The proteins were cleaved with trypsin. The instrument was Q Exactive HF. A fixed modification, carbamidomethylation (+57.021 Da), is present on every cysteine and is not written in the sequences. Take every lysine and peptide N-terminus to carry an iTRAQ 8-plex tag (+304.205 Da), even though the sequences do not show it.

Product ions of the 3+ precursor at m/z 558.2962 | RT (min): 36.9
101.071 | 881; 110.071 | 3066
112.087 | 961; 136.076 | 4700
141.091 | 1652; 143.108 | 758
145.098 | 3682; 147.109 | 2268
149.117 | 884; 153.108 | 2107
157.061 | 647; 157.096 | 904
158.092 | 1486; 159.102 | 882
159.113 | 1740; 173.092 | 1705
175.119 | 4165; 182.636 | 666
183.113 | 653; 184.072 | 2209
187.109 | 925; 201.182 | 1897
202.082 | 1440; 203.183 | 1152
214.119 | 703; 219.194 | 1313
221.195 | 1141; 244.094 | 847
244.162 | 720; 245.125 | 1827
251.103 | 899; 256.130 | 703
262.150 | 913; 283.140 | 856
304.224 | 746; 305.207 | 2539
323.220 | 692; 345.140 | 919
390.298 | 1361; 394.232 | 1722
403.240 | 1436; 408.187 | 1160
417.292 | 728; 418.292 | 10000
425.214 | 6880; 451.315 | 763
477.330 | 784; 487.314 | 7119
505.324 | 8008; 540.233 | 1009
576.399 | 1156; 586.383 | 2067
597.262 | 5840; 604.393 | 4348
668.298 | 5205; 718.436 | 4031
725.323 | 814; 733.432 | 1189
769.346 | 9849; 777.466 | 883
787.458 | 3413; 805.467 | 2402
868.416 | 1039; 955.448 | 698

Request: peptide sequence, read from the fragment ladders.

At charge 3+, a precursor m/z of 558.2962 gives a neutral mass of 1671.867 Da.

y ladder, read from the C-terminal end, beginning with water plus a proton (19.018):
y1 175.119: +156.101 = R
y2 262.150: +87.031 = S
y3 425.214: +163.064 = Y
y4 540.233: +115.019 = D
y5 597.262: +57.029 = G
y6 668.298: +71.036 = A
y7 769.346: +101.048 = T
y8 868.416: +99.070 = V
y9 955.448: +87.032 = S
Spacing between the final y ion and MH+: 717.43 = a gap (residues unknown)

b-ion ladder, read starting at the N-terminus, from a single proton (1.007):
b1 418.292: +417.285 = L/I with the terminal +304.21
b2 505.324: +87.032 = S
b3 604.393: +99.069 = V
b4 718.436: +114.043 = N
b5 805.467: +87.031 = S

LSVNSVTAGDYSR matches; calculated mass 1671.873 Da. Telling L from I takes more than these masses.

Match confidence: firm
Labelled peaks:
y1 175.119
y2 262.150
y3 425.214
y4 540.233
y5 597.262
y6 668.298
y7 769.346
y8 868.416
y9 955.448
b1 418.292
b2 505.324
b3 604.393
b4 718.436
b5 805.467
y1-17 158.092
y2-17 245.125
y3-17 408.187
b2-18 487.314
b3-18 586.383
b5-18 787.458
a1 390.298
a2 477.330
a3 576.399
internal TA-28 145.098
internal SV-28 159.113
internal TA 173.092
internal NS-18 184.072
internal SV 187.109
internal NS 202.082
internal VN 214.119
internal AGD 244.094
internal YS 251.103
internal TAGD 345.140
imm(R-17) 112.087
imm(Y) 136.076